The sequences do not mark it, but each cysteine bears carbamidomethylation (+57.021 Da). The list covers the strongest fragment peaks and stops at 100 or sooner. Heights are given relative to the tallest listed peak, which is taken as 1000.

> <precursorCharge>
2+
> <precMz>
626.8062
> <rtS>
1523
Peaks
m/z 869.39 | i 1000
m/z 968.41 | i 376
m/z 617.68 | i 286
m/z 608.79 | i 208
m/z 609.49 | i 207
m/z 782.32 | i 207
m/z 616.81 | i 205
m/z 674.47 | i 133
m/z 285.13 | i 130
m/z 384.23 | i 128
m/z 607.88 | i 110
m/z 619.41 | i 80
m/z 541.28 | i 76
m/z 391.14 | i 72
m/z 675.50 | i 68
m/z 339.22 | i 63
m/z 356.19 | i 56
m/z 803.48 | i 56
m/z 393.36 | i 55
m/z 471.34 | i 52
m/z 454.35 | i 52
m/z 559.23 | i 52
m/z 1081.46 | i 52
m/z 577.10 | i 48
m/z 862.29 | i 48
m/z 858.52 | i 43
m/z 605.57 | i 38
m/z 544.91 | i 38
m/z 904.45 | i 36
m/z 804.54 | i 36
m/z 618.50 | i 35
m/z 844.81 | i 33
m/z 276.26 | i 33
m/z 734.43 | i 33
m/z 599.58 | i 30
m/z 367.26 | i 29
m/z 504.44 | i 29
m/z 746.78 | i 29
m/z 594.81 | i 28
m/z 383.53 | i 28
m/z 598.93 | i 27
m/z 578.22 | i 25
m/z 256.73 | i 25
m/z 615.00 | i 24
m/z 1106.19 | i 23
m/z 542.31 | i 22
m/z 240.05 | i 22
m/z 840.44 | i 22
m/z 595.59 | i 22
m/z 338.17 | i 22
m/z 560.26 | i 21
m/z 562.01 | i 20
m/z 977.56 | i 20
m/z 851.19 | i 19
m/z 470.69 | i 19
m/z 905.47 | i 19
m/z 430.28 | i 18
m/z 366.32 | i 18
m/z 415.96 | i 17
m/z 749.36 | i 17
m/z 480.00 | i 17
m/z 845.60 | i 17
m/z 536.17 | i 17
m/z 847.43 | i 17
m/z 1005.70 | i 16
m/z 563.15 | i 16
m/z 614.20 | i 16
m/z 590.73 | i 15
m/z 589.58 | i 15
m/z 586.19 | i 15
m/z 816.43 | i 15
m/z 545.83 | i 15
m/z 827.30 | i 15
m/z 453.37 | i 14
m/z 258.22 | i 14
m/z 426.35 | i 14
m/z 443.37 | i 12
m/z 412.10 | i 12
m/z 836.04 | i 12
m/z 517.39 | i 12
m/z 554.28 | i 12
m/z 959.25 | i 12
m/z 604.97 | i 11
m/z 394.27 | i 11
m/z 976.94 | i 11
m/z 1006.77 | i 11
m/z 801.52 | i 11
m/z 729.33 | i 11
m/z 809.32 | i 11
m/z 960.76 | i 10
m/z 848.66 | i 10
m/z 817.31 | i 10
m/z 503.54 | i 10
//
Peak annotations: 276.26 (y2 +EK), 391.14 (y3 +D), 619.41 (y5 +DI), 782.32 (y6 +Y), 869.39 (y7 +S), 968.41 (y8 +V), 1081.46 (y9 +L), 541.28 (y9^2), 285.13 (b3 +GNL), 384.23 (b4 +V), 471.34 (b5 +S), 862.29 (b8 +YDI), 367.26 (b4-NH3), 356.19 (a4), 617.68 (precursor-H2O^2)
Match: GNLVSYDIDEK - 0.99
Molecular formula: C54H85N13O21; Calculated monoisotopic mass: 1251.5983 Da; Error: -0.4 ppm; Protein: Endo-1,4-beta-xylanase A (xynA1_6, A0A136WIQ2); Species: Anaerotignum neopropionicum; Order not shown by the fragments: G1-N2, D7-I8, E10-K11

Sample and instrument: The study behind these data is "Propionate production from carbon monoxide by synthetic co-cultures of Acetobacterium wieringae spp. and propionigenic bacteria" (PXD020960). Organisms in this study: Acetobacterium wieringae and Anaerotignum neopropionicum DSM 3847. Digestion of the proteins employed trypsin. Fragmentation: CID; instrument: LTQ Orbitrap. Fragment tolerance: 0.5 m/z.